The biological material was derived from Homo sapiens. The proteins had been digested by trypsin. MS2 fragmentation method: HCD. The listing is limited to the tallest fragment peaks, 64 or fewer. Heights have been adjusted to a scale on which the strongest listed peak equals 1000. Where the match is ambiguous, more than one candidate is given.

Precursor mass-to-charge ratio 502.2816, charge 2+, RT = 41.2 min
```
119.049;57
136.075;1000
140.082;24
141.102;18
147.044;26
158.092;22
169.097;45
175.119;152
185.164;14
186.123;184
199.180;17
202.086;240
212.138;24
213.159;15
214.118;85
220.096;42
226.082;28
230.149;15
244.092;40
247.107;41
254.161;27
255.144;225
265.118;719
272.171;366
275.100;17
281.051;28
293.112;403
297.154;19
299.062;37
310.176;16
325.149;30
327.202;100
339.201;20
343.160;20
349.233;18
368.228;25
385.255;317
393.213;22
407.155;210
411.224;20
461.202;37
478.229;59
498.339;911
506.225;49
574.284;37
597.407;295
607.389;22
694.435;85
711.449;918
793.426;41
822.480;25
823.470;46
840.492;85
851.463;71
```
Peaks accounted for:
* 136.08 = imm Y
* 158.09 = y1-NH3+
* 175.12 = y1+
* 185.16 = int(VI-CO)
* 186.12 = int(NV-CO)
* 213.16 = int(VI)
* 214.12 = int(NV)
* 226.08 = int(EN-H2O)
* 244.09 = int(EN)
* 254.16 = y2-H2O+
* 255.14 = y2-NH3+
* 265.12 = a2+
* 272.17 = y2+
* 275.10 = b2-H2O+
* 293.11 = b2+
* 325.15 = int(ENV-H2O)
* 327.20 = int(NVI)
* 343.16 = int(ENV)
* 368.23 = y3-NH3+
* 385.26 = y3+
* 407.16 = b3+
* 478.23 = a4+
* 498.34 = y4+
* 506.23 = b4+
* 597.41 = y5+
* 711.45 = y6+
* 822.48 = y7-H2O+
* 823.47 = y7-NH3+
* 840.49 = y7+
Rank 1: YENVIIPR
Estimated probability: 99%
Modified residues: none
Chemical formula: C46H74N12O13
Monoisotopic mass: 1002.5498 Da
Error: -1.2 ppm
Source protein: E1A-binding protein p400 (EP400, Q96L91)
Observed mass: 1002.549 Da